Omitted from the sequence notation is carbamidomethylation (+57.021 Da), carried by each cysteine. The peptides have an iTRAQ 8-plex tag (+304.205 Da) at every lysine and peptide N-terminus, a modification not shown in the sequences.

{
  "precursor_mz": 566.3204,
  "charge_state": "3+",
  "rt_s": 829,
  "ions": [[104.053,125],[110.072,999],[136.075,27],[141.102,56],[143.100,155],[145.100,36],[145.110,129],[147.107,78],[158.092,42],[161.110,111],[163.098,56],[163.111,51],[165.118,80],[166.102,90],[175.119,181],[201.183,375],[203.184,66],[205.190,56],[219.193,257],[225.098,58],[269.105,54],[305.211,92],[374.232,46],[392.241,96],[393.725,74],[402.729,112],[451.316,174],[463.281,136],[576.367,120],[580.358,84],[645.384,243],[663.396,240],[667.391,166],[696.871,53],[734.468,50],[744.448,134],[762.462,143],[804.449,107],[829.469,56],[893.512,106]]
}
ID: SALSVMHSEK
Match confidence: secure, 99%
Modifications: only the fixed ones | Molecular formula: C59[13C]14H125N19[15N]2O22S | Intensity explained: 62% | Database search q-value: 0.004 | Protein: Beta globin (Q8JH87) | Neutral mass: 1695.939 Da | Specificity: one end was not made by the enzyme
Fragment assignments: 104.053 = imm. M, 110.072 = imm. H, 225.098 = internal HS, 269.105 = internal MH, 305.211 = whole tag, 392.241 = b1, 393.725 = y4-H2O++, 402.729 = y4++, 451.316 = y1, 463.281 = b2, 576.367 = b3, 580.358 = y2, 645.384 = b4-H2O, 663.396 = b4, 667.391 = y3, 734.468 = a5, 744.448 = b5-H2O, 762.462 = b5, 804.449 = y4, 893.512 = b6

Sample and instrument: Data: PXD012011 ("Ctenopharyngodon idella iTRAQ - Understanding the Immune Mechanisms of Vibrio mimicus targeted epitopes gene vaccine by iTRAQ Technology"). Taxonomy: Ctenopharyngodon idella. The proteins were cleaved with trypsin. Note that the instrument was Q Exactive.